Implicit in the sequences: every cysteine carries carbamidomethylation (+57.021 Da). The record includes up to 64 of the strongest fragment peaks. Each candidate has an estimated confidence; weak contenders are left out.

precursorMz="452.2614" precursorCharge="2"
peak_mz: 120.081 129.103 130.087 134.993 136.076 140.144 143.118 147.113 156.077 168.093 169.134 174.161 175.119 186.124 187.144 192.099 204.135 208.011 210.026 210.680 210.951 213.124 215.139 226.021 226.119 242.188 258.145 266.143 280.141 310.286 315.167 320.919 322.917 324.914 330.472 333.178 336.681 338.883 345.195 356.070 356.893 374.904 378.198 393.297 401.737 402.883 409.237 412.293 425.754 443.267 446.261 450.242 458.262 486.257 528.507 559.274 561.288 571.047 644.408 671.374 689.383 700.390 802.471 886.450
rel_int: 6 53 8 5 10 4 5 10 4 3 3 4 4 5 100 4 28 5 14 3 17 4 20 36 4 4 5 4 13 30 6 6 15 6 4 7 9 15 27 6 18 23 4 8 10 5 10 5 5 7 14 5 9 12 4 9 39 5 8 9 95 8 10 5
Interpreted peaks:
ion	m/z
y1-H2O	129.103
y1-NH3	130.087
y1	147.113
y2-H2O	186.124
a2	187.144
y2	204.135
b2	215.139
int(LK)	242.188
y3-H2O	315.167
y3	333.178
y6-NH3^2	336.681
y6^2	345.195
y7^2	401.737
y4	446.261
b4	458.262
int(KDLE)	486.257
y5	561.288
y6-H2O	671.374
y6	689.383
b6	700.390
y7	802.471
What it could be: {"TLKDLEGK": 0.99}
Elemental formula: C39H70N10O14
Calculated mass: 902.5073 Da
Mass error: +1.1 ppm
Intensity explained: 58%
Observed mass: 902.508 Da

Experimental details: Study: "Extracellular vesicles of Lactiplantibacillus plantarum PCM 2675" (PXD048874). Proteins carried in extracellular vesicles of the probiotic Lactiplantibacillus plantarum PCM 2675 were identified by shotgun proteomics. Vesicles were isolated from cells grown on MRS agar, and two biological replicates were analysed; there is no comparison group in this dataset. Conditions of this sample: organism: Lactiplantibacillus plantarum; strain: PCM 2675; material: extracellular vesicles; medium: MRS agar. Protease for the digest: trypsin. The mass spectrometer used for acquisition was Q Exactive HF.